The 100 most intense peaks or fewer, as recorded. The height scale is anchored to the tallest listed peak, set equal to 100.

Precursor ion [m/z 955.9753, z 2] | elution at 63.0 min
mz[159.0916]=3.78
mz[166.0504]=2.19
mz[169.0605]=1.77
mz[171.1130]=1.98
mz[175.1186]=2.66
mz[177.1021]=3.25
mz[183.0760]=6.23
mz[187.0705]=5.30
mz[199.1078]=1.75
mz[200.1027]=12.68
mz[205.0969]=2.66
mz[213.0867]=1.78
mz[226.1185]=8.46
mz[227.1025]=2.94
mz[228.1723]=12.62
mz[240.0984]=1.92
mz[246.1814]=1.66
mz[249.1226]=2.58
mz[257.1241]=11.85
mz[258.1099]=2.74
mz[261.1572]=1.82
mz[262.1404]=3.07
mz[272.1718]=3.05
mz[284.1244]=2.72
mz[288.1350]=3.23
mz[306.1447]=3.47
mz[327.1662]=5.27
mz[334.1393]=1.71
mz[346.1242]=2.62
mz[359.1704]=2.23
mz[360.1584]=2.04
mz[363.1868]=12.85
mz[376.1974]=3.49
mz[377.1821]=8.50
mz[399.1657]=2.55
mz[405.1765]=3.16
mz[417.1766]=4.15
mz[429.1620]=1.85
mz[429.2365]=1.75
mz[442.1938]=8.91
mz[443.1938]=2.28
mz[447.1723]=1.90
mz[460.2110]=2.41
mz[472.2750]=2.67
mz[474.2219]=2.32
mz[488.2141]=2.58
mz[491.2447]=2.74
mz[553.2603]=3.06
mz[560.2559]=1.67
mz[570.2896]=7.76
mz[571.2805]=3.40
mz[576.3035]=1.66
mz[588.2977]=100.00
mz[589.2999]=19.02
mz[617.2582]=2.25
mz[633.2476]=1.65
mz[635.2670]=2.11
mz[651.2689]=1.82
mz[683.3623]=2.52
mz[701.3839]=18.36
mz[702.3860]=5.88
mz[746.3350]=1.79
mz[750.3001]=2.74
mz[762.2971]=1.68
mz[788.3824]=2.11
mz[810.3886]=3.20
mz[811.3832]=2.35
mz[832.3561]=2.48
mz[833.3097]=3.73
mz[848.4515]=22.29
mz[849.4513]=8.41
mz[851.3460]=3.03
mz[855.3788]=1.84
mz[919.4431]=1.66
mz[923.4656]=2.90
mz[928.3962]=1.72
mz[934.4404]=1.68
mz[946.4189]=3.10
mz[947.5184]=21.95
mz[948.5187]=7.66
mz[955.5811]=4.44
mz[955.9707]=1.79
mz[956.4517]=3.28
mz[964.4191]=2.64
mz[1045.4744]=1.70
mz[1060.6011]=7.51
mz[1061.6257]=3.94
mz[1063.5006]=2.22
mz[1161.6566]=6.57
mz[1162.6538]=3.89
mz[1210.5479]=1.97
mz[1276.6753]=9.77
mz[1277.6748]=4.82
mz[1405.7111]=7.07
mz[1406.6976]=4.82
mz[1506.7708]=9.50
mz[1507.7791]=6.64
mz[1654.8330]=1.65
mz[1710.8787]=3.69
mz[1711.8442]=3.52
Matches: unassigned
Neutral mass: 1909.936 Da

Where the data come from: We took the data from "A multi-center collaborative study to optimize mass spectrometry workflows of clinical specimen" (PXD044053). The sample was prepared from Homo sapiens. Proteolysis: trypsin. Fragmentation technique: HCD.